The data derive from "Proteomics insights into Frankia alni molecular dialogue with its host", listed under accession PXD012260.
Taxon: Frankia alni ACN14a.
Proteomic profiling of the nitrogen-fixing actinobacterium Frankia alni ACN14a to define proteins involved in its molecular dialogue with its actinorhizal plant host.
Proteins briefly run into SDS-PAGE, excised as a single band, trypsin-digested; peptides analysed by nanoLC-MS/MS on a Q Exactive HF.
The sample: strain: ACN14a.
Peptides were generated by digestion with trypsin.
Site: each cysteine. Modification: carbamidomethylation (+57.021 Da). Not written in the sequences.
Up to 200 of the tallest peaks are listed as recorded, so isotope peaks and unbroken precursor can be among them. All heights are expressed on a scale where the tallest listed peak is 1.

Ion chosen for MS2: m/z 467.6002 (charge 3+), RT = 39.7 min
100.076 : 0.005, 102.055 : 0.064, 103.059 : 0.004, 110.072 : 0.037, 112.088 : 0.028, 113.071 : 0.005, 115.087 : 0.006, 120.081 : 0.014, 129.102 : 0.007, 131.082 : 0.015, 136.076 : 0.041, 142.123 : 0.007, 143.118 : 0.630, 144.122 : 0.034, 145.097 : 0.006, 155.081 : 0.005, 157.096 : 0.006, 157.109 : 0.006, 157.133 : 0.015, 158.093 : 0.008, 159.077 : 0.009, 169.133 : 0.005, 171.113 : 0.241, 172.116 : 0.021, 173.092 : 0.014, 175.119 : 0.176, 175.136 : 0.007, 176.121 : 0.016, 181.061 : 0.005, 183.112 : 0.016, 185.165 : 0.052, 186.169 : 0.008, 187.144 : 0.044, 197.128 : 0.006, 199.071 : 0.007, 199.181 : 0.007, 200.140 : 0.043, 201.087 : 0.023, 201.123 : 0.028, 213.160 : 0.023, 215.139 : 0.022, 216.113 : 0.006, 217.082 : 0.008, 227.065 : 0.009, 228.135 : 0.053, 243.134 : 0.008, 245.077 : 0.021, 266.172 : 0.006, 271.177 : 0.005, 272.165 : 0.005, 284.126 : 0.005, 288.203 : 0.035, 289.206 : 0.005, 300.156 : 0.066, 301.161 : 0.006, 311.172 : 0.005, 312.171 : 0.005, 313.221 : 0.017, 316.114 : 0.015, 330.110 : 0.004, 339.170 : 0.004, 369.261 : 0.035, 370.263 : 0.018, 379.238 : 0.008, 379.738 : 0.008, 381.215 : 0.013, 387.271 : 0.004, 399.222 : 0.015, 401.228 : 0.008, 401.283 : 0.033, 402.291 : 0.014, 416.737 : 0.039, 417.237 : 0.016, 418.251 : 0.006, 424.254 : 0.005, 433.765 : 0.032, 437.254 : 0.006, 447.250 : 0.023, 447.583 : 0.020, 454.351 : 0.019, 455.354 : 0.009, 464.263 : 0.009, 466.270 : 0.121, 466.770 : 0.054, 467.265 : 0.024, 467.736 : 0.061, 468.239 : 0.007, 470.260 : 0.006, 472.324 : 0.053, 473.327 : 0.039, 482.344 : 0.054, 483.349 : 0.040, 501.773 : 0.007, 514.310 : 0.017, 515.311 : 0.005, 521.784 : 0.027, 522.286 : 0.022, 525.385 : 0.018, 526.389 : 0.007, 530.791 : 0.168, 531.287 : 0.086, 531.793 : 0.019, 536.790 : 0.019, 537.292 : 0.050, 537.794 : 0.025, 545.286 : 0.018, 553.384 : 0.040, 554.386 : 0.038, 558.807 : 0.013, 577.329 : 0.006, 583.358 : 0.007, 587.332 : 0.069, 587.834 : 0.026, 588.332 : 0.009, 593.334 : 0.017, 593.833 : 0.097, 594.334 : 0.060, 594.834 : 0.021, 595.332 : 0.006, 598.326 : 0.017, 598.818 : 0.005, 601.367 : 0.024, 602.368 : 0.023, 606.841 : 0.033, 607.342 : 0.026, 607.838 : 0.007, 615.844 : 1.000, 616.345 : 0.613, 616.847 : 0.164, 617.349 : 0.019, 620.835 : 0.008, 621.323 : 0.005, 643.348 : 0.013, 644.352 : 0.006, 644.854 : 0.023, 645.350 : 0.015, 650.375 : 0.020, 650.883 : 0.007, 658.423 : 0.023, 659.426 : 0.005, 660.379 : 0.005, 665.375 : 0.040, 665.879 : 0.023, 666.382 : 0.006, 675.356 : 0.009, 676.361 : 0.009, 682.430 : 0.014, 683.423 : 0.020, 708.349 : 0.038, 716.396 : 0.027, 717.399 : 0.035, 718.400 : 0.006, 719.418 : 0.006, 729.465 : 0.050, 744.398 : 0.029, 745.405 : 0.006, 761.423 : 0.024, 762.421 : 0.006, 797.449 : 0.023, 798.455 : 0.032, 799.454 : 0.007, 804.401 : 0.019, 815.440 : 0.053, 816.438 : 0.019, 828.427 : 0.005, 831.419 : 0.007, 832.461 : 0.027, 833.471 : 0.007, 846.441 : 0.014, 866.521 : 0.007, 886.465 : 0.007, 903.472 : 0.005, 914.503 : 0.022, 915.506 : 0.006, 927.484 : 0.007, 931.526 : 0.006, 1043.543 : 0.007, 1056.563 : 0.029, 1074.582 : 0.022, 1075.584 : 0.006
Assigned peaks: 175.12 (y(1) +R); 418.25 (y(3) +SR); 266.17 (y(4)^2+ +L); 660.38 (y(5) +E); 761.42 (y(6) +T); 381.22 (y(6)^2+); 832.46 (y(7) +A); 416.74 (y(7)^2+); 931.53 (y(8) +V); 530.79 (y(9)^2+ +E); 587.33 (y(10)^2+ +L); 615.84 (y(11)^2+ +G); 665.38 (y(12)^2+ +V); 171.11 (b(2) +AV); 228.14 (b(3) +G); 470.26 (b(5) +LE); 157.11 (y(1)-H2O); 158.09 (y(1)-NH3); 401.23 (y(3)-NH3); 514.31 (y(4)-NH3); 643.35 (y(5)-NH3); 744.40 (y(6)-NH3); 815.44 (y(7)-NH3); 914.50 (y(8)-NH3); 1043.54 (y(9)-NH3); 521.78 (y(9)-H2O^2+); 606.84 (y(11)-H2O^2+); 143.12 (a(2)); 200.14 (a(3)); 129.10 (int VG-CO); 145.10 (int AT-CO); 155.08 (int AT-H2O); 157.10 (int VG); 173.09 (int AT); 183.11 (int LS-H2O); 201.12 (int LS); 215.14 (int LE-CO); 243.13 (int LE); 300.16 (int GLE); 399.22 (int VGLE); 102.06 (Imm-E); 112.09 (Imm-R-NH3); 103.06 (Imm-E M+1); 144.12 (a(2) M+1); 172.12 (b(2) M+1); 176.12 (y(1) M+1); 301.16 (int GLE M+1); 417.24 (y(7)^2+ M+1); 515.31 (y(4)-NH3 M+1); 522.29 (y(9)-H2O^2+ M+1); 587.83 (y(10)^2+ M+1); 588.33 (y(10)^2+ M+2); 607.34 (y(11)-H2O^2+ M+1); 607.84 (y(11)-H2O^2+ M+2); 616.35 (y(11)^2+ M+1); 616.85 (y(11)^2+ M+2); 617.35 (y(11)^2+ M+3); 644.35 (y(5)-NH3 M+1); 665.88 (y(12)^2+ M+1); 666.38 (y(12)^2+ M+2); 745.41 (y(6)-NH3 M+1); 762.42 (y(6) M+1); 816.44 (y(7)-NH3 M+1); 833.47 (y(7) M+1); 915.51 (y(8)-NH3 M+1)
Hits:
  AVGLEVATELSRR - 0.99
Modified residues: none; Chemical formula: C59H105N19O20; Calculated monoisotopic mass: 1399.7783 Da; Bond coverage: 11 of 12; Protein: Methylenetetrahydrofolate reductase (metF, Q0RNS4); Location: 245-257; Species: Frankia alni; Order not shown by the fragments: S11-R12
Likely also present: RVLIAEDEALIR [z=3] - 288.20 (y(2)); 369.26 (b(3)); 472.32 (y(4)); 482.34 (b(4)); 553.38 (b(5)); 601.37 (y(5)); 682.43 (b(6)); 716.40 (y(6)); 797.45 (b(7))